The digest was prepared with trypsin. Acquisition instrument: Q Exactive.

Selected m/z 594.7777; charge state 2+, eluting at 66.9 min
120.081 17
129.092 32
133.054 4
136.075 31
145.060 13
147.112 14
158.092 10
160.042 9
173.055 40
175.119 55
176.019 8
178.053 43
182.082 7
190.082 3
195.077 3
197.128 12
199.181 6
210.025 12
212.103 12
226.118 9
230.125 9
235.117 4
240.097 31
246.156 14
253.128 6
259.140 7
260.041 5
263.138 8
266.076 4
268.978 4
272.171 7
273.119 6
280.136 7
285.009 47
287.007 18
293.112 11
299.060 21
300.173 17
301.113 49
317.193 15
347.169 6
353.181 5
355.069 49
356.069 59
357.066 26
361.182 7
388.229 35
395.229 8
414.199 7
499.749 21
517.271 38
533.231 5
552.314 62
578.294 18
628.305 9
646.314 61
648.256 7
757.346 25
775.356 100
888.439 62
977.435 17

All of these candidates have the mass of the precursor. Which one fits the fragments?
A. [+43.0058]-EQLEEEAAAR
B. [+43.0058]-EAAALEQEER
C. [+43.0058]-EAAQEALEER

A, which is [+43.0058]-EQLEEEAAAR.

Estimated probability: 90%
Labelled peaks: a(1) (145.060) | y(1)-NH3 (158.092) | b(1) (173.055) | y(1) (175.119) | y(2) (246.156) | y(5)++ (259.140) | a(2) (273.119) | b(2) (301.113) | y(3) (317.193) | y(4) (388.229) | b(3) (414.199) | y(9)-H2O++ (499.749) | y(5) (517.271) | y(6)-H2O (628.305) | y(6) (646.314) | y(7)-H2O (757.346) | y(7) (775.356) | y(8) (888.439)